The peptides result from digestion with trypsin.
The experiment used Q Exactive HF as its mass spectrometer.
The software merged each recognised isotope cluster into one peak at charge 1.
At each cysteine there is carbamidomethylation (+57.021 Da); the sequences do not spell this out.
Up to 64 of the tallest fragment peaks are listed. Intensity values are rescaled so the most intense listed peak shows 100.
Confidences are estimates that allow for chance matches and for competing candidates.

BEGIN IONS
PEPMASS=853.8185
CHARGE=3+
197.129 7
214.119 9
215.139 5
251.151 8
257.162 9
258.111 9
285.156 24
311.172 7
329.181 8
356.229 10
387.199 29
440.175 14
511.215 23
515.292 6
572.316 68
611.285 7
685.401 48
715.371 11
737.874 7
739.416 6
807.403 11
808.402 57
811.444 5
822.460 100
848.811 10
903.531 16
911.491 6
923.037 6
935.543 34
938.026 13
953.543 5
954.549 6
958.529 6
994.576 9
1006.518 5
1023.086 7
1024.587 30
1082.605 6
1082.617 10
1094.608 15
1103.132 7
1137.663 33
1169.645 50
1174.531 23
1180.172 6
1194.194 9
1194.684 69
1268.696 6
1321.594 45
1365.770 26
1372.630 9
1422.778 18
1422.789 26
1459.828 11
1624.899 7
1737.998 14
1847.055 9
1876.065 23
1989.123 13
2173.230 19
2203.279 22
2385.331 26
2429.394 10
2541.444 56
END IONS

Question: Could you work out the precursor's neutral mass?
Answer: Mass (neutral) 2558.434 Da, computed as (m/z − 1.00728) × 3.

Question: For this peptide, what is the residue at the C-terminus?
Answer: It is arginine (R).

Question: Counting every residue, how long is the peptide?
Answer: Residues: 24.

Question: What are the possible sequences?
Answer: EAGVTTRPVLLGPVSFLHLGKPDR (0.99)

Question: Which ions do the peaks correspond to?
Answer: 197.129: int. PV | 251.151: int. LH | 258.111: b_3 | 329.181: int. AGVT | 387.199: y_3 | 515.292: y_4 | 572.316: y_5 | 685.401: y_6 | 715.371: b_7 | 739.416: b_15 2+ | 822.460: y_7 | 911.491: b_9 | 923.037: y_17 2+ | 935.543: y_8 | 938.026: b_18 2+ | 994.576: b_19 2+ | 1023.086: b_20 2+ | 1024.587: b_10 | 1082.605: y_9 | 1137.663: b_11 | 1169.645: y_10 | 1180.172: y_22 2+ | 1194.684: b_12 | 1268.696: y_11 | 1365.770: y_12 | 1422.789: y_13 | 1459.828: b_15-H2O | 1624.899: b_16 | 1737.998: b_17 | 2173.230: b_21 | 2203.279: y_20 | 2385.331: b_23